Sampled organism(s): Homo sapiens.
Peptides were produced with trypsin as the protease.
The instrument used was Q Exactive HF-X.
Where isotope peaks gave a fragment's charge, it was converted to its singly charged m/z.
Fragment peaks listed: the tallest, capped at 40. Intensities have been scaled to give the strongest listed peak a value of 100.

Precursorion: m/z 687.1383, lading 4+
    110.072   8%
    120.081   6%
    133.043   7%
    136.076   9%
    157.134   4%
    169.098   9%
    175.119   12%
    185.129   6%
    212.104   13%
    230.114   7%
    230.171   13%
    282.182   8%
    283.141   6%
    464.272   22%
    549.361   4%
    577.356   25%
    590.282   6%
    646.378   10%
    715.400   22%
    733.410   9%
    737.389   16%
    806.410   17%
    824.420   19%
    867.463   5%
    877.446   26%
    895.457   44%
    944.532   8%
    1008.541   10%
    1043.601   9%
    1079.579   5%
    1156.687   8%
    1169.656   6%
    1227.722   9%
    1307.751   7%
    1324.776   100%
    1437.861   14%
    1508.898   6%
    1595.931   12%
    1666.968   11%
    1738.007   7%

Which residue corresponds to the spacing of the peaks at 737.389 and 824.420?
Observed 87.031, residue mass 87.032, matched to serine (S).

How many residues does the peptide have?
Residues: 22.

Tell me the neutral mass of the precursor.
2744.524 Da, found by subtracting 1.00728 from the m/z and multiplying the difference by 4.

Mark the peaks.
175.12 [y(1)], 944.53 [y(6)], 1043.60 [y(7)], 1156.69 [y(8)], 1227.72 [y(9)], 1324.78 [y(10)], 1437.86 [y(11)], 1508.90 [y(12)], 1595.93 [y(13)], 1666.97 [y(14)], 1738.01 [y(15)], 464.27 [b(2)], 577.36 [b(3)], 737.39 [b(4)], 824.42 [b(5)], 895.46 [b(6)], 1008.54 [b(7)], 1079.58 [b(8)], 1307.75 [y(10)-NH3], 806.41 [b(5)-H2O], 877.45 [b(6)-H2O], 549.36 [a(3)], 867.46 [a(6)], 157.13 [internal AI-CO], 169.10 [internal PA], 185.13 [internal AI], 212.10 [internal AAS-H2O], 230.11 [internal AAS], 282.18 [internal ALP], 110.07 [imm(H)], 133.04 [imm(C(cam))], 136.08 [imm(Y)], 230.17 [tag ion]

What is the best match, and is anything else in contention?
(tmt)-YAIC(cam)SALAASALPALVMSK(tmt)GHR (confident)

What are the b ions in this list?
b2, b3, b4, b5, b6, b7 and b8.

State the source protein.
Large ribosomal subunit protein uL4 (RPL4, P36578), residues 122 to 143.

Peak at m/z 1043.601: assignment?
Ion y(7) is the peak at m/z 1043.601: the last 7 residues (VMSKGHR), charge 1+.

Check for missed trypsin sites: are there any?
Yes: after K19 (1 in all).